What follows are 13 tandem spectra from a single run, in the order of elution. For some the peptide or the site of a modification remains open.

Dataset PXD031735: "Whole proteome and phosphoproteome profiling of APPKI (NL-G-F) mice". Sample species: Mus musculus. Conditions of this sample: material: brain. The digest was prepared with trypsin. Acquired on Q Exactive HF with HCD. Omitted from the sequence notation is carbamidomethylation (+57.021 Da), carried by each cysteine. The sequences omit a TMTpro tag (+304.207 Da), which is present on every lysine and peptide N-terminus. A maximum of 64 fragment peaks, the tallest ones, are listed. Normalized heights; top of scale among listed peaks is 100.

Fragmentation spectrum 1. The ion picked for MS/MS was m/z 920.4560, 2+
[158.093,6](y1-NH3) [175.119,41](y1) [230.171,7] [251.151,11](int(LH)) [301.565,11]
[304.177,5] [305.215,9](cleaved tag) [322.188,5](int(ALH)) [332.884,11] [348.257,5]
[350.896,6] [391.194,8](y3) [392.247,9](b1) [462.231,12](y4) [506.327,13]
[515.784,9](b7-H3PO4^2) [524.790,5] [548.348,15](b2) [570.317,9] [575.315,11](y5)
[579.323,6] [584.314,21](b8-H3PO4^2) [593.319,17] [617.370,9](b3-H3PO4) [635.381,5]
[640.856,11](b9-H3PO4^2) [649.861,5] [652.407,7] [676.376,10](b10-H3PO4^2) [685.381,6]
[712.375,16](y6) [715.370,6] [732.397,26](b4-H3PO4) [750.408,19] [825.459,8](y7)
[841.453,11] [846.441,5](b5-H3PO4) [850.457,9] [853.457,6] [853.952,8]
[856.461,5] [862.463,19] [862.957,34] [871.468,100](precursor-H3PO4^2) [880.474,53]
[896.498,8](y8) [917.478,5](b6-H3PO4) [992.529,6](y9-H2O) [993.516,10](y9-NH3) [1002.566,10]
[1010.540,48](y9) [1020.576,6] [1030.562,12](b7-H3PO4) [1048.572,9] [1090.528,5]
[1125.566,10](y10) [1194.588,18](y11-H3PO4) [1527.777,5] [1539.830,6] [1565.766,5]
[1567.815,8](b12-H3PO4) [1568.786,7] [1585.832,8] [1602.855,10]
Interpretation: SRS(ph)DNALHLASER (0.99)
Share of listed intensity explained: 57%; Protein: Prickle-like protein 2 (Prickle2, Q80Y24); Location: 694-706

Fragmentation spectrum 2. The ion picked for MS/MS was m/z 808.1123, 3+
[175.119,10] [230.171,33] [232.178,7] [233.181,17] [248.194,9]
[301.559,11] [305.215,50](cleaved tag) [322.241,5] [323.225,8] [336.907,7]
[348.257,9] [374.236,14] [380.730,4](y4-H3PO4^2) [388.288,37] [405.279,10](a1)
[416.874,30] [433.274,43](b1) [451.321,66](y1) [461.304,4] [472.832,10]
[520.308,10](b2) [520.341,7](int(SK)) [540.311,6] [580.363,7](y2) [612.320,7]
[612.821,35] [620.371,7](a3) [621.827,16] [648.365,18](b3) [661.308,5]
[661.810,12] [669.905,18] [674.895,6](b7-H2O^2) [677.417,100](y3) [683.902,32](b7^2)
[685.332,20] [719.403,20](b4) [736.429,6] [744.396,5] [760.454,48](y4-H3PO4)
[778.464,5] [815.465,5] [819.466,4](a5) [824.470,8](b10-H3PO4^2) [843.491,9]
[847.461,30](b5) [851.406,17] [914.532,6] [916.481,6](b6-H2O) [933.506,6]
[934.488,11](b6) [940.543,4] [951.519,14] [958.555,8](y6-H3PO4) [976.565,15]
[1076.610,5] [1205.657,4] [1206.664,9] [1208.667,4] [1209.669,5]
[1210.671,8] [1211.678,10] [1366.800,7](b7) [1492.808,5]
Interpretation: QSQAQSKPTT(ph)PEK (0.65); else QSQAQSKPT(ph)TPEK (0.20); else QSQAQS(ph)KPTTPEK (0.15)
Too few site-determining ions to place the modification firmly.
Protein: Brefeldin A-inhibited guanine nucleotide-exchange protein 2 (Arfgef2, A2A5R2); Location: 235-247

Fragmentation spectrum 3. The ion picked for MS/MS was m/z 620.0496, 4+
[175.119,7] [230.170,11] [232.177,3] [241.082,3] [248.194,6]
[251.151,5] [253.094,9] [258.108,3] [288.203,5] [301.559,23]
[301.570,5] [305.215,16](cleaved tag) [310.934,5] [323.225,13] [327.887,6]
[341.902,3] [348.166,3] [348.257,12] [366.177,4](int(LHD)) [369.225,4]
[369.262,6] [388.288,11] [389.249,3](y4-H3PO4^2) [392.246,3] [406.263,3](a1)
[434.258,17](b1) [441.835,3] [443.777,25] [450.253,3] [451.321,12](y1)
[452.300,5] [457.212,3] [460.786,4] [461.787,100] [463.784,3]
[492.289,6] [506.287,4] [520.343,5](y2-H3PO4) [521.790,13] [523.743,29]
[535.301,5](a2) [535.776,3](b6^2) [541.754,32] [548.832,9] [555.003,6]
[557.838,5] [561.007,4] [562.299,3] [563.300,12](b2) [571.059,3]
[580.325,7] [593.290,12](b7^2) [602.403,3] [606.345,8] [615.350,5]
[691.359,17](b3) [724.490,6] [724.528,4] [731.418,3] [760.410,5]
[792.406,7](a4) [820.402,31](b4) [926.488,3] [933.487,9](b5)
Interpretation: EEQELHDIHS(ph)TRS(ph)K (0.75); else EEQELHDIHS(ph)T(ph)RSK (0.10); else EEQELHDIHST(ph)RS(ph)K (0.10)
Too few site-determining ions to place the modification firmly.
Protein: Neuronal membrane glycoprotein M6-a (Gpm6a, P35802); Location: 258-271

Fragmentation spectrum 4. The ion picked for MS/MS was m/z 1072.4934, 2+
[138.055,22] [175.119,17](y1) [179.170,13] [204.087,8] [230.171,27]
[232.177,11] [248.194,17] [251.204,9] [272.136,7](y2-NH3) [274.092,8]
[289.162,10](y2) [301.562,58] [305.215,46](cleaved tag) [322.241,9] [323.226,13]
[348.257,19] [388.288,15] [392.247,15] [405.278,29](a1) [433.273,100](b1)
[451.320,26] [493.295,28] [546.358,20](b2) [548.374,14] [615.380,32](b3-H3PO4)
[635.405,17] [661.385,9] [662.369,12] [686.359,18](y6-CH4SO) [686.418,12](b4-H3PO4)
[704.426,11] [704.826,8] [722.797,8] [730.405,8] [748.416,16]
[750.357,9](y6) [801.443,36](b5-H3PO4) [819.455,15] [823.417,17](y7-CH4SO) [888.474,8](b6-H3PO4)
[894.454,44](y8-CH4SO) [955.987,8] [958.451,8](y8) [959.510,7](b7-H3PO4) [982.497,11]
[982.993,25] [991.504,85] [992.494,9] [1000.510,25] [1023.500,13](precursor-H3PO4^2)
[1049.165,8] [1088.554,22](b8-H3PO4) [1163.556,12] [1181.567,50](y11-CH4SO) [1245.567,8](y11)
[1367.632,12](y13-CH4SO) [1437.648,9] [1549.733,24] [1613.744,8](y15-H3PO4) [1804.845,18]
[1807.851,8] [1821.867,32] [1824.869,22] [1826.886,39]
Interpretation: QLS(ph)ADSAEAHSLNM(ox)NR (0.55); else QLSADS(ph)AEAHSLNM(ox)NR (0.40)
Too few site-determining ions to place the modification firmly.
Protein: Serine/threonine-protein kinase SIK3 (Sik3, Q6P4S6); Location: 912-927

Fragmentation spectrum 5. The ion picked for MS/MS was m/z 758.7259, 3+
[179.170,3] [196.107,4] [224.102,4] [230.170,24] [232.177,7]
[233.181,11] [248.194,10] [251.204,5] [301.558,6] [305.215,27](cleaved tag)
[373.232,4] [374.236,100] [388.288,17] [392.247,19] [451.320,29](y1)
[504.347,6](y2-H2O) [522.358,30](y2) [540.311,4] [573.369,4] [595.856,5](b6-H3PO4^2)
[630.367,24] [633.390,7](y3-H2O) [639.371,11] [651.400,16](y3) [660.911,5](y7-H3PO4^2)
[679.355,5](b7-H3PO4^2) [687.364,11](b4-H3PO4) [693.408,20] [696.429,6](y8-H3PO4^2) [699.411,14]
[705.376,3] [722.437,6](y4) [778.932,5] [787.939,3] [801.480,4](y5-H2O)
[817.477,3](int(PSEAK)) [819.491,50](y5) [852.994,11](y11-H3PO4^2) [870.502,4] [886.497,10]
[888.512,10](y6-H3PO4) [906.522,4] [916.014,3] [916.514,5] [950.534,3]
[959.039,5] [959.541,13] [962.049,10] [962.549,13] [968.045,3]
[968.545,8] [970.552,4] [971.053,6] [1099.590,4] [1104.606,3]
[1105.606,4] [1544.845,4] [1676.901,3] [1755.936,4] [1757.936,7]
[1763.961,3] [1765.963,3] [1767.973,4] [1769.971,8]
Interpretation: S(ph)PSEAKS(ph)PAEAK (0.85); else SPS(ph)EAKS(ph)PAEAK (0.15)
Too few site-determining ions to place the modification firmly.
Share of listed intensity explained: 35%; Protein: Neurofilament heavy polypeptide (Nefh, P19246)

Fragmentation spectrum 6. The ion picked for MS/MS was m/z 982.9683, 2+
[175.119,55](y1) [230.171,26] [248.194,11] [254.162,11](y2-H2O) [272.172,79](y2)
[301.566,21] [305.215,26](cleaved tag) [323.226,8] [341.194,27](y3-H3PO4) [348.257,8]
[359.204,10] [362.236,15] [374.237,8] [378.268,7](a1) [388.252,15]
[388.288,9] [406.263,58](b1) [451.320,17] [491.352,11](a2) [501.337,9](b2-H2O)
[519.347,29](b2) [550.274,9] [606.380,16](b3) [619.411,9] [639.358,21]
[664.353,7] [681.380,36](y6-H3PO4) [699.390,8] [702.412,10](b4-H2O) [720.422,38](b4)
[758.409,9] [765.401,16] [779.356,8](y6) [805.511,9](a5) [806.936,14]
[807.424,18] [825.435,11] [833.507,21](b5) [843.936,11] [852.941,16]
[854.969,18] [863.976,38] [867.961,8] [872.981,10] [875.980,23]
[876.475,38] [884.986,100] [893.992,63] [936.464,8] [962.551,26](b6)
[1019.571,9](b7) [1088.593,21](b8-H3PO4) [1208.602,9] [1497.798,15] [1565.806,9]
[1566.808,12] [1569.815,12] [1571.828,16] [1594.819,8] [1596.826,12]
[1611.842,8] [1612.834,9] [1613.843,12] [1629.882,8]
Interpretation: TISNLEGS(ph)PSRS(ph)PR (0.80); else TISNLEGS(ph)PS(ph)RSPR (0.20)
Too few site-determining ions to place the modification firmly.
Protein: ERC protein 2 (Erc2, Q6PH08); Location: 7-20

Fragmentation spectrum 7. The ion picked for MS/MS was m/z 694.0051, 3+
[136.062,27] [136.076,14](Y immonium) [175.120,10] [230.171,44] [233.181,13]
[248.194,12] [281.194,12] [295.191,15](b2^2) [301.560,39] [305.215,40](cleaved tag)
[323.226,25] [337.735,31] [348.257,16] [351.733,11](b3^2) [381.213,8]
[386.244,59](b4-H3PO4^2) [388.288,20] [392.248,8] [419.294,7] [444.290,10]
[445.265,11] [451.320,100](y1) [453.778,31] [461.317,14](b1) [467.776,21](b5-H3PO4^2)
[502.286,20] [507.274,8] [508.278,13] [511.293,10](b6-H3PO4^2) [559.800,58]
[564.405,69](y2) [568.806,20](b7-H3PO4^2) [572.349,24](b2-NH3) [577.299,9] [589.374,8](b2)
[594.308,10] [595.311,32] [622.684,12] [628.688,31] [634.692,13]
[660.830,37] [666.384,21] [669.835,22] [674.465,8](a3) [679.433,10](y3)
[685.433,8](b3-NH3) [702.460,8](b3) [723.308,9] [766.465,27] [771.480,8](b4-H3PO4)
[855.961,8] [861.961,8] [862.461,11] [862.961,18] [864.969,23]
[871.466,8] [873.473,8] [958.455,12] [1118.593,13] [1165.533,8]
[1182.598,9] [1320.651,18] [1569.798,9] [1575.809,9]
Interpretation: RQLS(ph)YSDS(ph)DLK (0.80); else RQLS(ph)YS(ph)DSDLK (0.15)
Too few site-determining ions to place the modification firmly.
Protein: Protein tyrosine phosphatase domain-containing protein 1 (Ptpdc1, Q6NZK8); Location: 389-399

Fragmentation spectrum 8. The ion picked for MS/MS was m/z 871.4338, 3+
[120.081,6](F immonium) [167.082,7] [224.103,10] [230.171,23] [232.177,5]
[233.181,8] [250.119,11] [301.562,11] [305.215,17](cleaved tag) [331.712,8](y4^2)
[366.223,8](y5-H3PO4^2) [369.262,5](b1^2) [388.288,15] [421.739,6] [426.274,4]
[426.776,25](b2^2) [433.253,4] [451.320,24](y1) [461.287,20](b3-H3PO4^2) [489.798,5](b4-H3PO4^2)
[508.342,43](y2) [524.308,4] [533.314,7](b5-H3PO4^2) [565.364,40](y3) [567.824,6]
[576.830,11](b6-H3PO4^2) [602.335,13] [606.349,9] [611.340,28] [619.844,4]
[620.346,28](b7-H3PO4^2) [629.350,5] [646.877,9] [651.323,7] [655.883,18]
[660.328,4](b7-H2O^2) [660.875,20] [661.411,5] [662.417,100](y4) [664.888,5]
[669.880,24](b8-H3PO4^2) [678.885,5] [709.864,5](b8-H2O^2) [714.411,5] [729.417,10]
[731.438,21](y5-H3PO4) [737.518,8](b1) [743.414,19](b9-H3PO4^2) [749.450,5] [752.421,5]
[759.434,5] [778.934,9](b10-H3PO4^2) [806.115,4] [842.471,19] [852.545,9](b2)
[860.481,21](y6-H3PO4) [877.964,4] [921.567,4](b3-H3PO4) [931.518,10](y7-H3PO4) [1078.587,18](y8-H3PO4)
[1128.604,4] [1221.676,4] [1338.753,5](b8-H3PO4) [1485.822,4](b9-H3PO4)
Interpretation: KDS(ph)GSSSVFAES(ph)PGGK (0.99)
Share of listed intensity explained: 62%; Protein: SRC kinase signaling inhibitor 1 (Srcin1, Q9QWI6); Location: 577-592

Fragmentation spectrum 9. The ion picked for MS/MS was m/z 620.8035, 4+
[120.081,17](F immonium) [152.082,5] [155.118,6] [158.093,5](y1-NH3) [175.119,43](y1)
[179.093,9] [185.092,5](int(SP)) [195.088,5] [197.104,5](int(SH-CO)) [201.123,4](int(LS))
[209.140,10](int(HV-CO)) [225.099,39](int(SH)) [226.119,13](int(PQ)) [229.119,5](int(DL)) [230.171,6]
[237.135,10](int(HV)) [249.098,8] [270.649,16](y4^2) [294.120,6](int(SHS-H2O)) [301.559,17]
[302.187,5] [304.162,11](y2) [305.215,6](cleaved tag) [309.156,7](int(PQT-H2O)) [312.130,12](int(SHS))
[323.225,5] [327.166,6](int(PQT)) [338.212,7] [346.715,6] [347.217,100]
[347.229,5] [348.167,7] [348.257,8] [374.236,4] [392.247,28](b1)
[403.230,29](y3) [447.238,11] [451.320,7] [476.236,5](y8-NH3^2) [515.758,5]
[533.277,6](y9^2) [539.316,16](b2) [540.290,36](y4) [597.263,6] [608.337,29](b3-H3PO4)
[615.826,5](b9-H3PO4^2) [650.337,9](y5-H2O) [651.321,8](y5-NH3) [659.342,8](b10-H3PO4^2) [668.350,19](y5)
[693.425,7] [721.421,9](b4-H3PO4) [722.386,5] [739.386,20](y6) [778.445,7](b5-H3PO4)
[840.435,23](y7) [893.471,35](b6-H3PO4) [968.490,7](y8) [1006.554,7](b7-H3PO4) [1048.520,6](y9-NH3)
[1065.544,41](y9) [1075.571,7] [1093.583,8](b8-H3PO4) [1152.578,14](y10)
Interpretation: SFS(ph)LGDLSHSPQTAQHVER (0.99)
Share of listed intensity explained: 70%; Protein: Coiled-coil domain-containing protein 177 (Ccdc177, Q3UHB8); Location: 301-319

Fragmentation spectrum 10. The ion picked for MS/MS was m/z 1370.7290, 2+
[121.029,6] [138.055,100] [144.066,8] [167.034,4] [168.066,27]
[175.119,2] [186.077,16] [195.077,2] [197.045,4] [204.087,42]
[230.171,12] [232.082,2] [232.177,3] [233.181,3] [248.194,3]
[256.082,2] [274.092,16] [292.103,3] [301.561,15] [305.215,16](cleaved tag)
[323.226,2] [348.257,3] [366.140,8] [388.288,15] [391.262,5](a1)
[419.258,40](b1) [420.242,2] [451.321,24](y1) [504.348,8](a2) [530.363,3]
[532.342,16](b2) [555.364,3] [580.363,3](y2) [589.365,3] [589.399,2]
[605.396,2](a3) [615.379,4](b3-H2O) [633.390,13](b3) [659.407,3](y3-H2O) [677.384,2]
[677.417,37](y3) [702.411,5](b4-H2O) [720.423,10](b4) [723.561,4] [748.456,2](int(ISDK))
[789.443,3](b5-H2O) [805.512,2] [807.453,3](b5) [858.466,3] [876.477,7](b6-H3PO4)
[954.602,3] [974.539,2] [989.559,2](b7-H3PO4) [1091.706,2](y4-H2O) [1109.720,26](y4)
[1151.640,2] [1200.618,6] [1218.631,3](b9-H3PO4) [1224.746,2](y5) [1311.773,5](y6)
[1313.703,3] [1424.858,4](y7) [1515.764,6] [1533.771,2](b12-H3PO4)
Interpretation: NLTSSS(ph)LNDISDKPEK (0.95); else NLTSS(ph)SLNDISDKPEK (0.05)
Too few site-determining ions to place the modification firmly.
Share of listed intensity explained: 42%; Protein: Electrogenic sodium bicarbonate cotransporter 1 (Slc4a4, O88343); Location: 252-267

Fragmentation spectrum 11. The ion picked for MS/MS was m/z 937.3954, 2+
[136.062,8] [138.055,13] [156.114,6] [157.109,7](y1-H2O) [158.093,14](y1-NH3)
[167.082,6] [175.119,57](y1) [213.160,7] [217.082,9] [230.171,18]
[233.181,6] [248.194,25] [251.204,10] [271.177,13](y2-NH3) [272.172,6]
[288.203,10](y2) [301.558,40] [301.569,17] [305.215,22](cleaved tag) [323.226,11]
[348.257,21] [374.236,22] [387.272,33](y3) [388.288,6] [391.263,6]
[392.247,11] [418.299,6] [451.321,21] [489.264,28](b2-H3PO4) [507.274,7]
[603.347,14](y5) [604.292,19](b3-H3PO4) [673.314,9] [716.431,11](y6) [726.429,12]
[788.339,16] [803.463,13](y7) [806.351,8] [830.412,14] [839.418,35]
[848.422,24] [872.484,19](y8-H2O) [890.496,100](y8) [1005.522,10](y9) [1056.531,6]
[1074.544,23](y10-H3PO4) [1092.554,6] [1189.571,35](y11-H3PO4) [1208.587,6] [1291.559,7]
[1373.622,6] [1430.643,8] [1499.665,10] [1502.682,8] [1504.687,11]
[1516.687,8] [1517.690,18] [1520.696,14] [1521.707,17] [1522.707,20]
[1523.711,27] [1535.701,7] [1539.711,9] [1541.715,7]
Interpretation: S(ph)DDS(ph)DSSLSEVLR (0.70); else S(ph)DDSDS(ph)SLSEVLR (0.30)
Too few site-determining ions to place the modification firmly.
Protein: Kinesin-like protein KIF21B (Kif21b, Q9QXL1); Location: 1271-1283

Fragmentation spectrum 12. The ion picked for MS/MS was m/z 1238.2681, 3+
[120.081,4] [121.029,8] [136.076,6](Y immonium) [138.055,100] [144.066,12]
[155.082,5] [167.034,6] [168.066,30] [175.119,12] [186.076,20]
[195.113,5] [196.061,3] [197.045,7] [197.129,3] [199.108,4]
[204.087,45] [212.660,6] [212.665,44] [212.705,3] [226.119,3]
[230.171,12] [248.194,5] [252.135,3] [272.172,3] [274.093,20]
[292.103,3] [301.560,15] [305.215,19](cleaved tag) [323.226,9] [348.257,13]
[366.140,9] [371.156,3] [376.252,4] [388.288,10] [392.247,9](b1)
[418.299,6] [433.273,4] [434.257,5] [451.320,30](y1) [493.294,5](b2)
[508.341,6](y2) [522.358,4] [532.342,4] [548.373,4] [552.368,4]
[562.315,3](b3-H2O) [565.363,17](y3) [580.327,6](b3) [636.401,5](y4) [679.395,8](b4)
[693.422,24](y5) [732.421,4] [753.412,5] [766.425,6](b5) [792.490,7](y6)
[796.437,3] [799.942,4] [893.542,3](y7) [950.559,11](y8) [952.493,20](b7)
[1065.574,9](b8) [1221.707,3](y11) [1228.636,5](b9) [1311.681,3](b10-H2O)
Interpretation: STSVSGEIYTLEHNDGS(ph)QSDTAVGTVGAGGK (0.35); else STSVSGEIYTLEHNDGSQS(ph)DTAVGTVGAGGK (0.35); else STSVSGEIYT(ph)LEHNDGSQSDTAVGTVGAGGK (0.15); else STSVSGEIYTLEHNDGSQSDT(ph)AVGTVGAGGK (0.05)
Too few site-determining ions to place the modification firmly.
Protein: Regulating synaptic membrane exocytosis protein 1 (Rims1, Q99NE5); Location: 1169-1199

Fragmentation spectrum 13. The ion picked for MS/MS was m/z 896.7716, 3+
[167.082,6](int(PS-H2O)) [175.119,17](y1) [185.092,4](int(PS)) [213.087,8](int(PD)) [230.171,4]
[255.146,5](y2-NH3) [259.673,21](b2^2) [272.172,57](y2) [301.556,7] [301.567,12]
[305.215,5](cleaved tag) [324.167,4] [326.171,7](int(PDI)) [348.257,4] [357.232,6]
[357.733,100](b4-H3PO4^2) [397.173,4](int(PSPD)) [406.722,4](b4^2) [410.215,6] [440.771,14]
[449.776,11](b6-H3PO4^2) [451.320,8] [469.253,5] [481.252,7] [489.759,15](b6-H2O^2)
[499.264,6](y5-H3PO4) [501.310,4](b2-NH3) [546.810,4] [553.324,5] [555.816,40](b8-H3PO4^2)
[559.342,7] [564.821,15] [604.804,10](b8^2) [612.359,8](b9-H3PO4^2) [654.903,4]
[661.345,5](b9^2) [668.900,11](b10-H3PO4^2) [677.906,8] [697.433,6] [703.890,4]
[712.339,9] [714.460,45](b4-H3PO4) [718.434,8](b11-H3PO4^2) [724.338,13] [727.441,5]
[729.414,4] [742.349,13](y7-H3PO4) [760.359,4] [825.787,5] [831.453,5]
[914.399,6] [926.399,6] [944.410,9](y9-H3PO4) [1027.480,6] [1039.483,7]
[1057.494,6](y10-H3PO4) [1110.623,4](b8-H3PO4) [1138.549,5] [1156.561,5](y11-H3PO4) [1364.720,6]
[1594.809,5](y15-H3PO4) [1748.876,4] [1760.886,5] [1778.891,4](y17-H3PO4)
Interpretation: GRLT(ph)PSPDIIVLSDNEASS(ph)PR (0.95)
Share of listed intensity explained: 67%; Protein: Transcriptional repressor p66-beta (Gatad2b, Q8VHR5); Location: 118-138